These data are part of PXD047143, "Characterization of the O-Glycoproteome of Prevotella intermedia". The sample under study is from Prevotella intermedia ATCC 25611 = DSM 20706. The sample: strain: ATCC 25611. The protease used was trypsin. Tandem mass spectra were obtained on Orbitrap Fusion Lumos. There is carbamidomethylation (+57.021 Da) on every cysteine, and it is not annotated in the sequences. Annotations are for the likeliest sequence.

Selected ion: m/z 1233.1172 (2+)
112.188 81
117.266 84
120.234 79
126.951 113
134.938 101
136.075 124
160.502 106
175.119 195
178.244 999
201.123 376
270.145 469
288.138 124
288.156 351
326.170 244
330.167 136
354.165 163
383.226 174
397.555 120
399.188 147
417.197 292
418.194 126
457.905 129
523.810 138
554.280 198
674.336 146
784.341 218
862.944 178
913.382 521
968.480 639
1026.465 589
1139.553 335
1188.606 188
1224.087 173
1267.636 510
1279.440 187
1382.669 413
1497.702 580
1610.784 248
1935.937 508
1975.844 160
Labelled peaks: 968.480 [y16^2+], 1026.465 [y8], 1497.702 [y12], 913.382 [y7], 1267.636 [y10], 1935.937 [y16], 270.145 [b3-18], 1382.669 [y11], 201.123 [b2], 288.156 [b3], 1139.553 [y9], 417.197 [SSLE internal], 1610.784 [y13], 326.170 [PDL internal], 784.341 [y6], 554.280 [PDLID internal], 175.119 [y1], 383.226 [b4-18], 330.167 [SLE internal], 136.075 [Imm-Y]
Peptide: ISSLEPDLIDDKLIEYCAQSR, confident, 99%
PTMs: only the fixed ones
Monoisotopic mass: 2464.2156 Da
Mass error: +1.7 ppm
Intensity explained: 67%
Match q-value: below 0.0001
Residues the ladder does not order: I1-S2, L4-E5, P6-L8, Y16-S20